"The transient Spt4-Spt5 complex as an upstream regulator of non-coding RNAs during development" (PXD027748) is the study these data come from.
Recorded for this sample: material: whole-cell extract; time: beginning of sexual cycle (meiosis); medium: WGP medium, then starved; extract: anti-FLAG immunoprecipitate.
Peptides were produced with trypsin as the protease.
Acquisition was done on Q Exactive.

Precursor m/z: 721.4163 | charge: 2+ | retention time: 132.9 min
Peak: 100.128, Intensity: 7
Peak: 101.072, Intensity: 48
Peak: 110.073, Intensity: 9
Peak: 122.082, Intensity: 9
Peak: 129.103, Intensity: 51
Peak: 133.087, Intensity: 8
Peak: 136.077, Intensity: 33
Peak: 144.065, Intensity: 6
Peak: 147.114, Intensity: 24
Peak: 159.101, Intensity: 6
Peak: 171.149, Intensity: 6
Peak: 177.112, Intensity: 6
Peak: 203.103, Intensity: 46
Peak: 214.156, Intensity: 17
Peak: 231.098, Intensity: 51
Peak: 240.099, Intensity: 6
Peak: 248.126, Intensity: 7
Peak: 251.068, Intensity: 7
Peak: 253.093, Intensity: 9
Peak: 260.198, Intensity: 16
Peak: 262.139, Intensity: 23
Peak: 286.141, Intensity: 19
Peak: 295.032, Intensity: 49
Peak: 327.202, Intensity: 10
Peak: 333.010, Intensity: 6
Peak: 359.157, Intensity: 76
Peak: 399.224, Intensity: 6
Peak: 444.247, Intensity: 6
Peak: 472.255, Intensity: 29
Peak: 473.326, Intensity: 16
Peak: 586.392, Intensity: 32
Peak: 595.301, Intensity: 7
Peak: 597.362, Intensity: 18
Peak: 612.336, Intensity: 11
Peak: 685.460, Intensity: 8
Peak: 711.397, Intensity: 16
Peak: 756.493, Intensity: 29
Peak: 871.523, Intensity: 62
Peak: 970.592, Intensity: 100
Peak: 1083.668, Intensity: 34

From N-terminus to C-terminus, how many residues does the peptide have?
It contains 13 residues.

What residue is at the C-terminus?
Lysine [K].

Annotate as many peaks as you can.
147.114 -> y1+ | 260.198 -> y2+ | 586.392 -> y5+ | 685.460 -> y6+ | 756.493 -> y7+ | 871.523 -> y8+ | 970.592 -> y9+ | 1083.668 -> y10+ | 231.098 -> b2+ | 359.157 -> b3+ | 129.103 -> y1-H2O+ | 597.362 -> y11-H2O++ | 203.103 -> a2+ | 286.141 -> VDA internal | 327.202 -> VLN internal | 399.224 -> IVDA internal | 101.072 -> Q immonium

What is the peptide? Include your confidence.
TEQIVDAVLNVIK
Match probability: 98%

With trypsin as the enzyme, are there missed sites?
Missed sites: 0.

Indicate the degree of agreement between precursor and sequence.
Calculated m/z: 721.4167; error: -0.5 ppm.

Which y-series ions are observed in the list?
y1, y2, y5, y6, y7, y8, y9 and y10.

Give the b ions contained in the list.
b2 and b3.